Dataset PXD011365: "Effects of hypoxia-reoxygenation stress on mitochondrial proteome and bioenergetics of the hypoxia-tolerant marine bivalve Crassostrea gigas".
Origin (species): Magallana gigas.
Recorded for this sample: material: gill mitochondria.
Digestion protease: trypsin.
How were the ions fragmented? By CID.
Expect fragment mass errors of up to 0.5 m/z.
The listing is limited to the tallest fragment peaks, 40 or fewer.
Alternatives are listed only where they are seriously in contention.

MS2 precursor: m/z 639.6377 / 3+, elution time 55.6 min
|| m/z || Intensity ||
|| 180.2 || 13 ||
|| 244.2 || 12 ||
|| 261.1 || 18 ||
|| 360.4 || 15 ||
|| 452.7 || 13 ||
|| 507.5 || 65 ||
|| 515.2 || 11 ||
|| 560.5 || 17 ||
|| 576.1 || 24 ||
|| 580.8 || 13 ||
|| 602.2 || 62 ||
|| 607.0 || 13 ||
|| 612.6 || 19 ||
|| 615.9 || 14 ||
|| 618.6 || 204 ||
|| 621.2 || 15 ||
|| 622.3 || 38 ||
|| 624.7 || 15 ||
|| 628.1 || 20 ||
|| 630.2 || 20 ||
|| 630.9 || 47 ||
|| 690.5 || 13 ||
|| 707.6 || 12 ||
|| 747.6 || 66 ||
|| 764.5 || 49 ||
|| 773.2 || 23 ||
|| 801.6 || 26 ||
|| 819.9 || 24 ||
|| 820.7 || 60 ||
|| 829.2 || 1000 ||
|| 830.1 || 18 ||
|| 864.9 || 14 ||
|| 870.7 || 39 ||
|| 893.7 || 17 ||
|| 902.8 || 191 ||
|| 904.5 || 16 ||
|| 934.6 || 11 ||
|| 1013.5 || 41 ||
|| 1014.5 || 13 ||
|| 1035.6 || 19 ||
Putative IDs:
* IM(+15.99)YNNDHPDWNQILK | 0.99
Monoisotopic mass: 1915.8887 Da | Error: +1.3 ppm | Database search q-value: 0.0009
Annotation:
| m/z | ion |
|---|---|
| 507.5 | y8++ |
| 576.1 | y9++ |
| 602.2 | y14+++ |
| 747.6 | y12++ |
| 773.2 | b12++ |
| 801.6 | y6 |
| 819.9 | y13-H2O++ |
| 829.2 | y13++ |
| 902.8 | y14++ |
| 1013.5 | y8 |
| 1014.5 | y8 M+1 |